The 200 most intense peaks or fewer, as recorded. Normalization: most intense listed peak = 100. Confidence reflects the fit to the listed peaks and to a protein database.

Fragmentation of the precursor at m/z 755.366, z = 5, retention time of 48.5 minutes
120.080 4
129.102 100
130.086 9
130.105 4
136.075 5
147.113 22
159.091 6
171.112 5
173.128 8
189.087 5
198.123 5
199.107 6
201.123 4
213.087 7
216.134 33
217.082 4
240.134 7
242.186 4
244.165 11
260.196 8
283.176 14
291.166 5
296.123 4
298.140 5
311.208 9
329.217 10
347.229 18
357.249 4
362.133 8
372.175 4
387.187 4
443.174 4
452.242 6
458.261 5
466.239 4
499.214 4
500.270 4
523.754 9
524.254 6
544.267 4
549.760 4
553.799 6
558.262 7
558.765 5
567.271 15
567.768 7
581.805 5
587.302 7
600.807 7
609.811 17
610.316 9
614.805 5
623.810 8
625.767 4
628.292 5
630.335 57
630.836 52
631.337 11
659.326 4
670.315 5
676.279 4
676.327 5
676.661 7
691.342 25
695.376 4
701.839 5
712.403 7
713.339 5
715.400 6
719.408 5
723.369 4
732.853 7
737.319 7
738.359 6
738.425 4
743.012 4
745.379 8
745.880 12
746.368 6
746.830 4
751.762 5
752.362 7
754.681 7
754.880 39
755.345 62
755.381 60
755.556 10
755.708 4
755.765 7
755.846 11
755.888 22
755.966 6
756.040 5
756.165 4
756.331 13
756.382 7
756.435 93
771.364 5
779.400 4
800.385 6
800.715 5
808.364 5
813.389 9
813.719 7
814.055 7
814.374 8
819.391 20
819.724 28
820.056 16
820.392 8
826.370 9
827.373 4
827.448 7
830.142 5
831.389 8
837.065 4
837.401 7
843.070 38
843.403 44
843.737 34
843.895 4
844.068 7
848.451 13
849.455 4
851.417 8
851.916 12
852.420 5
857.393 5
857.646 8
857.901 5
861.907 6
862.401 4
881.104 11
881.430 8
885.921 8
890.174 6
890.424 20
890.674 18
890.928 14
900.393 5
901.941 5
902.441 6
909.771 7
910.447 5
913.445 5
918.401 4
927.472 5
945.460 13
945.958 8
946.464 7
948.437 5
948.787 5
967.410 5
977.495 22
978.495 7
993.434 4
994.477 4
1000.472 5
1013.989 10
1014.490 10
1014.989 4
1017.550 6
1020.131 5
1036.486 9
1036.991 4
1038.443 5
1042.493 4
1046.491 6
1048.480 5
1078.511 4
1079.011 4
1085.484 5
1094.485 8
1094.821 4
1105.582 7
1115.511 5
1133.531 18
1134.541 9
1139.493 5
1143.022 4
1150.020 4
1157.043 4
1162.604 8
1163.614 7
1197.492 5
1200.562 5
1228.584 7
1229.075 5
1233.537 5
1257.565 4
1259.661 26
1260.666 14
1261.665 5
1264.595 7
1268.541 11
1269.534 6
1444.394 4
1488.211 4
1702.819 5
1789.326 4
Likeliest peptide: SKLEEKSEDSIAGSGVEHSTPDTEPGKEESWVSIK
Probability: 99%
PTMs: none
Elemental formula: C160H254N42O63
Monoisotopic mass: 3771.7963 Da
Intensity explained: 53%
Species: Homo sapiens
Neutral mass: 3771.794 Da
Ions assigned:
- 147.113: y1+ +K
- 260.196: y2+ +I
- 347.229: y3+ +S
- 719.408: y6+ +SWV
- 848.451: y7+ +E
- 977.495: y8+ +E
- 1105.582: y9+ +K
- 1162.604: y10+ +G
- 581.805: y10++
- 1259.661: y11+ +P
- 630.335: y11++
- 745.379: y13++ +TE
- 851.417: y15++ +PD
- 901.941: y16++ +T
- 945.460: y17++ +S
- 1013.989: y18++ +H
- 676.327: y18+++
- 1078.511: y19++ +E
- 752.362: y20+++ +V
- 771.364: y21+++ +G
- 800.385: y22+++ +S
- 1228.584: y23++ +G
- 819.391: y23+++
- 843.070: y24+++ +A
- 909.771: y26+++ +SI
- 1020.131: y29+++ +SED
- 216.134: b2+ +SK
- 329.217: b3+ +L
- 458.261: b4+ +E
- 587.302: b5+ +E
- 715.400: b6+ +K
- 466.239: b8++ +SE
- 1046.491: b9+ +D
- 523.754: b9++
- 1133.531: b10+ +S
- 567.271: b10++
- 623.810: b11++ +I
- 659.326: b12++ +A
- 1036.486: b20++
- 1257.565: b24++
- 129.102: y1-H2O+
- 130.086: y1-NH3+
- 242.186: y2-H2O+
- 198.123: b2-H2O+
- 199.107: b2-NH3+
- 311.208: b3-H2O+
- 1115.511: b10-H2O+
- 558.262: b10-H2O++
- 614.805: b11-H2O++
- 751.762: parent-H2O^5
- 173.128: SI-CO internal
- 189.087: ST internal
- 201.123: SI internal
- 213.087: PD internal
- 217.082: SE internal
- 283.176: PGK internal
- 372.175: LEE internal
- 387.187: EEK internal
- 443.174: PDTE internal
- 500.270: KLEE internal
- 628.292: PGKEES internal
- 159.091: W immonium
- 130.105: y1-H2O+ 13C
- 524.254: b9++ 13C
- 558.765: b10-H2O++ 13C
- 567.768: b10++ 13C
- 630.836: y11++ 13C
- 631.337: y11++ 13C2
- 676.661: y18+++ 13C
- 745.880: y13++ 13C
- 800.715: y22+++ 13C
- 819.724: y23+++ 13C
- 820.056: y23+++ 13C2
- 820.392: y23+++ 13C3
- 843.403: y24+++ 13C
- 843.737: y24+++ 13C2
- 844.068: y24+++ 13C3
- 849.455: y7+ 13C
- 851.916: y15++ 13C
- 852.420: y15++ 13C2
- 902.441: y16++ 13C
- 945.958: y17++ 13C
- 946.464: y17++ 13C2
- 978.495: y8+ 13C
- 1014.490: y18++ 13C
- 1014.989: y18++ 13C2
- 1036.991: b20++ 13C
- 1079.011: y19++ 13C
- 1134.541: b10+ 13C
- 1163.614: y10+ 13C
- 1229.075: y23++ 13C
- 1260.666: y11+ 13C
- 1261.665: y11+ 13C2

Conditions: Organism: Homo sapiens. Experimental condition: clinical group: histologically normal; time: fetal; material: gut; extract: basic reversed-phase peptide fractionation; method: basic reversed-phase fractionation, LTQ Orbitrap Elite; fraction: 16. The protease here was trypsin. For these spectra the fragmentation method was HCD.